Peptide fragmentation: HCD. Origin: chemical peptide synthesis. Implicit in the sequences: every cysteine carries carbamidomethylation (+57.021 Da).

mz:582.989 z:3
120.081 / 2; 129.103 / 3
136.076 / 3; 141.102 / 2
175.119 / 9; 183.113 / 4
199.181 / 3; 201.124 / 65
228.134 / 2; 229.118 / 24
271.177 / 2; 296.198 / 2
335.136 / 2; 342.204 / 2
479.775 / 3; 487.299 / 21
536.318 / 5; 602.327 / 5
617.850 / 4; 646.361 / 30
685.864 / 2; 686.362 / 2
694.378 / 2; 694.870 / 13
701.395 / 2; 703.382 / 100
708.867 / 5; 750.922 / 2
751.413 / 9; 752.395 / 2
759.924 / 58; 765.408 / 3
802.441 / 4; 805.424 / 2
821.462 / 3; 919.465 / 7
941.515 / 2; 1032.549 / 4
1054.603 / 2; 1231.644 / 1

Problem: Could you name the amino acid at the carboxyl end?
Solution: Arginine, R.

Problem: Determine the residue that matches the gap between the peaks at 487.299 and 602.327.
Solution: Observed 115.028, residue mass 115.027, matched to aspartate (D).

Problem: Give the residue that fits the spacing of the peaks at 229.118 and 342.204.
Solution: A residue mass of 113.084, that of leucine or isoleucine (L/I), matches the observed gap of 113.086.

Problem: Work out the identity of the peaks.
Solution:
y12^2+: 703.382
a2: 201.124
y13^2+: 759.924
y11^2+: 646.361
b2: 229.118
y4: 487.299
b12^2+: 694.870
y1: 175.119
y13-NH3^2+: 751.413
y9^2+: 536.318
y5: 602.327
y7: 802.441
y10^2+: 617.850
y8^2+: 479.775
imm. Y: 136.076
y12-H2O^2+: 694.378
y8-NH3: 941.515
b3: 342.204
int IN: 228.134
int NGY: 335.136
b12-H2O^2+ M+1: 686.362
y6: 701.395
y9-NH3: 1054.603
b12-H2O^2+: 685.864
y13-H2O^2+: 750.922
y2-NH3: 271.177

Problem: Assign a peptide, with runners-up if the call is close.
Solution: DLINGYIRTVDQALR 99%

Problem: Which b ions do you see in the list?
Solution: b2, b3 and b12.

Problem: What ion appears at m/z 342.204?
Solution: For m/z 342.204, the assignment is b3: the first 3 residues (DLI), charge 1+.